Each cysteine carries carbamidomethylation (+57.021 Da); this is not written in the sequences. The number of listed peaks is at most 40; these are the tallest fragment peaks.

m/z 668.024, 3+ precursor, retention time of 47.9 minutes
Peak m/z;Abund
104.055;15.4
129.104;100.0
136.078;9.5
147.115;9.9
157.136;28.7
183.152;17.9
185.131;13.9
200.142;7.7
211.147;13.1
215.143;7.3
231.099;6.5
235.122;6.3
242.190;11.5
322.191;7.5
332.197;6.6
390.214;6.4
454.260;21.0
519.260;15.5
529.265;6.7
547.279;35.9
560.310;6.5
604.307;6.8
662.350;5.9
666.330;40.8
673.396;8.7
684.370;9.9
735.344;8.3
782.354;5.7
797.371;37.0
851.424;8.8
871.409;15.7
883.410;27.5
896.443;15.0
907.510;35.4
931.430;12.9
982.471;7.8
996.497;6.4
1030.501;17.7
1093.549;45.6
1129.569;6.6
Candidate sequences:
1. KTEIYSEMLPHLVEGQK, strong
Molecular formula: C89H144N22O28S; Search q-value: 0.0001; Observed mass: 2001.050 Da
Annotation: 104.055: immonium M | 129.104: y1-18 | 136.078: immonium Y | 147.115: y1 | 332.197: y3 | 454.260: y8^2+ | 560.310: y5 | 662.350: p-17^3+ | 673.396: y6 | 851.424: b7 | 907.510: y8 | 982.471: b8

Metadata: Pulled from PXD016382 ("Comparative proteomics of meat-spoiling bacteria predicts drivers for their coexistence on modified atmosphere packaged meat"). The sample: material: bacterial cells; medium: meat simulation medium; time: exponential growth phase. The digestion used trypsin. Fragmentation by HCD; spectra measured on Q Exactive HF-X.